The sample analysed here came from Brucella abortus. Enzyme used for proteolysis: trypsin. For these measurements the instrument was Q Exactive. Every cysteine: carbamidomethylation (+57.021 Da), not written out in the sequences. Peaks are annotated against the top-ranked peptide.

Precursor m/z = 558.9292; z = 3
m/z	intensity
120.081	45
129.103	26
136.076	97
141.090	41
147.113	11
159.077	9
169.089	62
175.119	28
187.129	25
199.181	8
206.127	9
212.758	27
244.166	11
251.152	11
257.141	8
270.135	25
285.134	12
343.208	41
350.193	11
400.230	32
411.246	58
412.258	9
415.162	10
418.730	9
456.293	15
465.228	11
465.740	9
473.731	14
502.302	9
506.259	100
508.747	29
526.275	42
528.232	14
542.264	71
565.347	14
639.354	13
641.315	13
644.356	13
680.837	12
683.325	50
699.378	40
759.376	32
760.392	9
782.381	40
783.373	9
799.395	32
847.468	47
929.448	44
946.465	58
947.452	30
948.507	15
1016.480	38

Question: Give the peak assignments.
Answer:
mz,ion
120.081,immonium F
136.076,immonium Y
159.077,a2+
175.119,y1+
206.127,y3++
411.246,y3+
473.731,y7++
526.275,y4+
542.264,y8++
639.354,y5+
799.395,y6+
946.465,y7+

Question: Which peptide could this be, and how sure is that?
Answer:
#1 EGEYLHFCIDHVR	99%

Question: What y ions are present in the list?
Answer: y1, y3, y4, y5, y6, y7 and y8.

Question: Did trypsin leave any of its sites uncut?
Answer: Zero missed sites.

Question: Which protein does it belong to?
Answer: DnaJ domain protein (BruAb1_1999, Q57AN3), residues 48 to 60.

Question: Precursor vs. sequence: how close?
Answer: Calc. m/z 558.9280, error +2.2 ppm.